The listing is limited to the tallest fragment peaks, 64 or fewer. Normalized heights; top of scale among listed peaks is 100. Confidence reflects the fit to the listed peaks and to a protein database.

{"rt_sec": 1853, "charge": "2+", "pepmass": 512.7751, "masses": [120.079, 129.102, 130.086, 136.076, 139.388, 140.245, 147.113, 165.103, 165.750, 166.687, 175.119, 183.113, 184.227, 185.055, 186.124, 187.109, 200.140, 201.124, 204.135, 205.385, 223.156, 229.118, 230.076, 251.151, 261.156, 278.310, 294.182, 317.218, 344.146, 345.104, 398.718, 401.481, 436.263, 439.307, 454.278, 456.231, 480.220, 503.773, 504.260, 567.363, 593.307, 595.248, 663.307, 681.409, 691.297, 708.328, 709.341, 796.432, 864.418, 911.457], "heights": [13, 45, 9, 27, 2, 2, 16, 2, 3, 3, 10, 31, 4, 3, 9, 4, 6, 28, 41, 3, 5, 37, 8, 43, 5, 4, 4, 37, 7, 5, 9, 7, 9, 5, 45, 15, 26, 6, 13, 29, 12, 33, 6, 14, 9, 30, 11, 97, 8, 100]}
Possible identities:
  LN(+0.98)DNLHLGK, probability 99%
PTMs: deamidation on N2; Error: +0.7 ppm; Matched intensity: 76%; Backbone bonds with an ion: 8 of 8; Source protein: Merozoite surface protein 1 (MSP1, Q8I0U8); Protein positions: 1182-1190; Organism: Plasmodium falciparum; Stretches of unproven order: none
Fragment annotation:
y(1)-H2O	129.102
y(1)-NH3	130.086
y(1)	147.113
y(2)-H2O	186.124
y(2)-NH3	187.109
a(2)	201.124
y(2)	204.135
int. LH-CO	223.156
b(2)	229.118
int. DN	230.076
int. LH	251.151
y(3)	317.218
b(3)	344.146
int. N(+0.98)DN	345.104
y(7)(2+)	398.718
y(4)	454.278
y(8)(2+)	456.231
int. DNLH	480.220
parent-H2O(2+)	503.773
parent-NH3(2+)	504.260
y(5)	567.363
y(6)	681.409
b(6)-NH3	691.297
b(6)	708.328
y(7)	796.432
y(8)	911.457

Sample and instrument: Sample origin: Plasmodium falciparum 3D7. Recorded for this sample: strain: 3D7; material: schizont-stage parasites (saponin-lysed infected erythrocytes); treatment: vehicle (DMSO); time: 11 hours labelling, 34 to 45 hours post-invasion; medium: RPMI 1640 with Albumax II; extract: YnMyr-labelled proteins, neutravidin enriched. Digestion: trypsin. Mass spectrometer used: Q Exactive.